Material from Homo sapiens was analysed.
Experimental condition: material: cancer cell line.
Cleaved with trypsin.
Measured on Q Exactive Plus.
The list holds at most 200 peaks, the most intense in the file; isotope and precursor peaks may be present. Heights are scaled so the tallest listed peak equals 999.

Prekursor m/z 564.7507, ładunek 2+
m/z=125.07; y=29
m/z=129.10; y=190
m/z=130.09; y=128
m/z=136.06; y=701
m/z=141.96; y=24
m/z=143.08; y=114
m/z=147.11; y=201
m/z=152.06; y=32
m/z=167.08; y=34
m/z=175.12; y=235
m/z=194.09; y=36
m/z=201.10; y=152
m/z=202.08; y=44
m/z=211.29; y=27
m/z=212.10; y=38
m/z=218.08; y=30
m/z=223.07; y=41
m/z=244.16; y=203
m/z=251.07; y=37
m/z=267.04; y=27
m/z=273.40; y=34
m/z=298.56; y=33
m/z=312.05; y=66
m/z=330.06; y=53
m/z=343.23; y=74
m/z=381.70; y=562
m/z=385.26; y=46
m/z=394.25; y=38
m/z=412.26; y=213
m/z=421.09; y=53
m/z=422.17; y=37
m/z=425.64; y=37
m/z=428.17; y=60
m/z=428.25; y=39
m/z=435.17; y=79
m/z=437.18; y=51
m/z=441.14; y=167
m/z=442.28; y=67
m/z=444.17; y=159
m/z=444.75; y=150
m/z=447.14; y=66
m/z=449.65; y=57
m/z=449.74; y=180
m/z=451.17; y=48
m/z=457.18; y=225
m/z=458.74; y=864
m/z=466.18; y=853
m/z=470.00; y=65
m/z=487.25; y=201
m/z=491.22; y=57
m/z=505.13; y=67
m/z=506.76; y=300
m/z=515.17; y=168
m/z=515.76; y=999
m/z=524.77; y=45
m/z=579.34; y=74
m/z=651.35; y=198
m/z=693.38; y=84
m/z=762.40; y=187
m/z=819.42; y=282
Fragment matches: 515.76 precursor-98(2+); 458.74 y10-98(2+); 381.70 y8-98(2+); 819.42 y9-98; 175.12 y1; 487.25 y11-98(2+); 762.40 y8-98; 693.38 y7; 579.34 y5; 442.28 y4; 385.26 y3; 212.10 b3; 194.09 b3-18
Best candidate: GGPGS(ph)GGHGPLR
Probability: 99%
PTMs: phosphorylation on S5
Formula: C43H70N17O17P
Calculated monoisotopic mass: 1127.4873 Da
Precursor mass error: -0.4 ppm
Share of listed intensity explained: 39%
Cleavages seen: 6 of 11
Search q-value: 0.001
Protein: Zinc finger protein 687 (ZNF687, Q8N1G0)
Location: 1102-1113
Residues the ladder does not order: G1-P3, G4-S5, P10-L11